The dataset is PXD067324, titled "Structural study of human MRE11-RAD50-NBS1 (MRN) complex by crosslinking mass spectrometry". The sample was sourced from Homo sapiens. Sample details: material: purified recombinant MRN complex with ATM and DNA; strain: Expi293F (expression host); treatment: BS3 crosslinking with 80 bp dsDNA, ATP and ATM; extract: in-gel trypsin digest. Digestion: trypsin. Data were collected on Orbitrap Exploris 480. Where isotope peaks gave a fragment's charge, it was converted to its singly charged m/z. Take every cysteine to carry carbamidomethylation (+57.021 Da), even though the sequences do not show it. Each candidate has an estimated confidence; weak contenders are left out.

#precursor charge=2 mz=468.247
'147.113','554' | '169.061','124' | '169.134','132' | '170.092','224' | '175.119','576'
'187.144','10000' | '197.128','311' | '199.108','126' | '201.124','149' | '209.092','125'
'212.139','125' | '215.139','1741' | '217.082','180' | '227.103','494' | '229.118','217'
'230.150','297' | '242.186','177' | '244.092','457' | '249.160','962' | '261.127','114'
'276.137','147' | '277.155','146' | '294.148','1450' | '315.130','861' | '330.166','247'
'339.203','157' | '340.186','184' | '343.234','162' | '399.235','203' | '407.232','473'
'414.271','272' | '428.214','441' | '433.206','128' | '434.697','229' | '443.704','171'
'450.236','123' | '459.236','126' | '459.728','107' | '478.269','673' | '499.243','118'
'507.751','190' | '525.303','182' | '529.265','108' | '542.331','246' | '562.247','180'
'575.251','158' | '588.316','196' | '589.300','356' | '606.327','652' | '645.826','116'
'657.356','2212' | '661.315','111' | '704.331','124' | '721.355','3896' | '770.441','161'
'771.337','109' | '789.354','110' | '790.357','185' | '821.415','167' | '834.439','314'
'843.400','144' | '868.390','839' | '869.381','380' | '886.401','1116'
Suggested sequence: TLDQAIM(+15.99)K, 99%
PTMs: oxidation on M7 | Formula: C39H70N10O14S | Calculated monoisotopic mass: 934.4794 Da | Bonds covered: 7 of 7 | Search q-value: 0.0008 | Taxon: Homo sapiens | Measured neutral mass: 934.479 Da
Ion assignments: 147.113 [y1], 187.144 [a2], 197.128 [b2-H2O], 201.124 [internal LD-CO], 215.139 [b2], 229.118 [internal LD], 230.150 [y2-CH4SO], 244.092 [internal DQ], 261.127 [internal IM(+15.99)], 276.137 [y2-H2O], 294.148 [y2], 315.130 [internal DQA], 330.166 [b3], 343.234 [y3-CH4SO], 407.232 [y3], 414.271 [y4-CH4SO], 428.214 [internal LDQA], 478.269 [y4], 529.265 [b5], 542.331 [y5-CH4SO], 589.300 [y5-NH3], 606.327 [y5], 657.356 [y6-CH4SO], 704.331 [y6-NH3], 721.355 [y6], 770.441 [y7-CH4SO], 834.439 [y7]